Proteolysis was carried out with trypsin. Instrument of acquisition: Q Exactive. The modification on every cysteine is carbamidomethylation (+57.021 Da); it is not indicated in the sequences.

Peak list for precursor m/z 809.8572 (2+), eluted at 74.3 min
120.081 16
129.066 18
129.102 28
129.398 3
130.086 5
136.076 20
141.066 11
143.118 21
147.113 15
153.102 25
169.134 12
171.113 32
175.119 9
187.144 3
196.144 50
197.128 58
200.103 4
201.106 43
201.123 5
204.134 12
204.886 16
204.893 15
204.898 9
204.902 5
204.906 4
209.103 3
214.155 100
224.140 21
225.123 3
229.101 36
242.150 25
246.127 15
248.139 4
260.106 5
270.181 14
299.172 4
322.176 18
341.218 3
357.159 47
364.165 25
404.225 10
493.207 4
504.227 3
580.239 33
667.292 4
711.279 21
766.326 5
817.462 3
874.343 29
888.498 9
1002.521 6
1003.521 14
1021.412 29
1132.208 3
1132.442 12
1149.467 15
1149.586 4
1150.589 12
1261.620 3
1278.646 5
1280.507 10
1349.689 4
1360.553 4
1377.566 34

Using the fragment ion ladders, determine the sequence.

The uncharged mass of the precursor at m/z 809.8572 (2+) is 1617.700 Da.

Beginning at water plus a proton (19.018), read the y ions from the C-terminus:
y1 147.113: +128.095 = K
y2 204.134: +57.021 = G
y3 364.165: +160.031 = C(+57.02)
y4 493.207: +129.042 = E
y5 580.239: +87.032 = S
y6 711.279: +131.040 = M
y7 874.343: +163.064 = Y
y8 1021.412: +147.069 = F
y9 1149.467: +128.055 = Q
y10 1280.507: +131.040 = M
y11 1377.566: +97.059 = P
Delta mass, final y ion to intact peptide (MH+): 241.14 = a gap that could be L/I + Q

From these steps alone: [241.14 Da]PMQFYMSECGK.

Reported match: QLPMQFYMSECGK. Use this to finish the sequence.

Gap 241.14 -> QL (241.143)
Whole peptide: calculated 1617.699 Da, measured 1617.700.

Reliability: confident
Peak labels:
Imm-F	120.08
y(1)-H2O	129.10
y(1)-NH3	130.09
Imm-Y	136.08
y(1)	147.11
internal PM-CO	201.11
y(2)	204.13
a(2)	214.16
b(2)-H2O	224.14
b(2)-NH3	225.12
internal PM	229.10
b(2)	242.15
internal MQ	260.11
b(3)-NH3	322.18
internal PMQ	357.16
y(3)	364.17
y(4)	493.21
internal PMQF	504.23
y(5)	580.24
internal PMQFY	667.29
y(6)	711.28
y(7)	874.34
y(8)	1021.41
y(9)-NH3	1132.44
y(9)	1149.47
y(10)	1280.51
y(11)	1377.57
Probable second peptide in the scan: AVVAQFDAGELITQR, 2+, precursor 809.43. Ions: b(2) 171.11, y(1) 175.12, b(3) 270.18, b(4) 341.22, y(3) 404.23, y(9) 1002.52, y(10) 1149.59